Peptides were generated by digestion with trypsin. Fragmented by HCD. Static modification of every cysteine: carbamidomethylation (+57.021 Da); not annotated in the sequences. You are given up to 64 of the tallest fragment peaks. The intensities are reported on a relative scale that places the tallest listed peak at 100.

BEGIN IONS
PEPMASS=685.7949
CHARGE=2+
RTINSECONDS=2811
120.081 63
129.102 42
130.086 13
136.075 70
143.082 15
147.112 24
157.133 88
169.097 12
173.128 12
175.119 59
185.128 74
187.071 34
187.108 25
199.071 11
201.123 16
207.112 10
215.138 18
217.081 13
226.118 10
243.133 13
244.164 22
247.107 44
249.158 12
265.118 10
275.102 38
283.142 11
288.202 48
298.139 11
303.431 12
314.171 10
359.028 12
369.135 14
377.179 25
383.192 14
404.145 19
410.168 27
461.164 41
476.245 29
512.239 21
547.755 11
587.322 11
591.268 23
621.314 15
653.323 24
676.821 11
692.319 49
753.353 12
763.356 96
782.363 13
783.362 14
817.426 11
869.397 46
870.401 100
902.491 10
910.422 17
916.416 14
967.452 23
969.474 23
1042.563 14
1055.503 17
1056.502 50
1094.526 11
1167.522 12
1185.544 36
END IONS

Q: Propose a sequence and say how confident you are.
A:
1) (-17.03)-QYEGFATDVSDR (99%)

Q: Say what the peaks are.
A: {"120.081": "immonium F", "136.075": "immonium Y", "175.119": "y1", "247.107": "a2", "275.102": "b2", "377.179": "y3", "404.145": "b3", "461.164": "b4", "476.245": "y4", "591.268": "y5", "692.319": "y6", "763.356": "y7", "910.422": "y8", "967.452": "y9"}

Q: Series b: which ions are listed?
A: b2, b3 and b4.